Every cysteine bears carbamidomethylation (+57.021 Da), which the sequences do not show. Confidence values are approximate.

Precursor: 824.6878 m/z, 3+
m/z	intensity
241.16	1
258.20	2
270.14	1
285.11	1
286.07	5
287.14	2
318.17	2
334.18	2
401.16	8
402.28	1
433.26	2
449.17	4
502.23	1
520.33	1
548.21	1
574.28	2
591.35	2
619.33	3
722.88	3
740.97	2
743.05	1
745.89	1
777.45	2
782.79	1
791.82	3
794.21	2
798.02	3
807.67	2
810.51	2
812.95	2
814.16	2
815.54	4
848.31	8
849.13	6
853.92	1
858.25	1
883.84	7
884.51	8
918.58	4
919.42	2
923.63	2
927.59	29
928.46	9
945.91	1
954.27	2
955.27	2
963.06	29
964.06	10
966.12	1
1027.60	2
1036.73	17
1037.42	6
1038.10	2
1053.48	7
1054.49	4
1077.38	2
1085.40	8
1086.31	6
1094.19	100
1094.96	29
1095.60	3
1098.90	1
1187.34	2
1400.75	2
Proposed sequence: VWDFASATNWFCESCNHVNK (99%)
Modifications: only the fixed ones | Matched intensity: 60% | Source protein: RanBP2-type domain-containing protein (Tb10.70.6720, Q38CA6) | Order not shown by the fragments: N9-K20
Peaks accounted for: {"1094.19": "y18 2+", "963.06": "y16 2+", "927.59": "y15 2+", "1036.73": "y17 2+", "848.31": "y13 2+", "1085.40": "y18-NH3 2+ or y18-H2O 2+", "401.16": "b3", "883.84": "y14 2+", "286.07": "b2", "918.58": "y15-H2O 2+", "791.82": "y19 3+", "619.33": "b5", "798.02": "y12 2+", "1187.34": "y19 2+", "591.35": "a5", "258.20": "a2", "402.28": "b3 M+1"}

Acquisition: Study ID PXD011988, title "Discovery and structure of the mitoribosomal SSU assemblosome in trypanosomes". Material from Trypanosoma brucei brucei TREU927 was analysed. Recorded for this sample: strain: TREU927; material: affinity-purified mitoribosomal small subunit assembly intermediate. Peptides were produced with trypsin as the protease. The data come from LTQ Orbitrap Elite. Fragment m/z values are accurate only to about 0.5.